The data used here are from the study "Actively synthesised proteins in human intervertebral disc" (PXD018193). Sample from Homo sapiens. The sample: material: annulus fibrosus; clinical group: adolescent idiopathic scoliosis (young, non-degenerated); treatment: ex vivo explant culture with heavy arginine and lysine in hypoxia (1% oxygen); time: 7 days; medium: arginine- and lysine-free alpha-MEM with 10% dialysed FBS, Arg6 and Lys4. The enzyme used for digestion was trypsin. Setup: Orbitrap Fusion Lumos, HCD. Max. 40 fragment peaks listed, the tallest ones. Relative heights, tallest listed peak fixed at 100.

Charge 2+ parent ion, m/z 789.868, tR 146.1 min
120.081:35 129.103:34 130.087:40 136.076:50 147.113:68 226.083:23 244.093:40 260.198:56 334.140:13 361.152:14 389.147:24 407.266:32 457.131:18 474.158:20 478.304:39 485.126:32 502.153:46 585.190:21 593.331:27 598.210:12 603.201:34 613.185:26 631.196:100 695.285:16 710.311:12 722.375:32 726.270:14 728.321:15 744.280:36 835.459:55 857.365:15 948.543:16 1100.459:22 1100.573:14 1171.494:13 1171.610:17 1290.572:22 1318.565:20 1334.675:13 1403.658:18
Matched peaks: 631.196 = b5+; 147.113 = y1+; 260.198 = y2+; 835.459 = y7+; 136.076 = immonium Y; 502.153 = int. NYAE(al); 244.093 = b2+; 130.087 = y1-NH3+; 478.304 = y4+; 744.280 = b6+; 120.081 = immonium F; 129.103 = y1-H2O+; 603.201 = a5+; 722.375 = y6+; 407.266 = y3+; 593.331 = y5+; 613.185 = b5-H2O+; 389.147 = b3-H2O+; 226.083 = b2-H2O+; 948.543 = y8+; 857.365 = b7+; 726.270 = b6-H2O+; 334.140 = int. DAF
Top candidate: ENYAELLEDAFLK with an aluminium ion in place of three protons (+23.958 Da) (unlocalised)
Conf.: fairly high
From protein: Collagen alpha-1(VI) chain (COL6A1, P12109); Residues: 791-803; Organism: Homo sapiens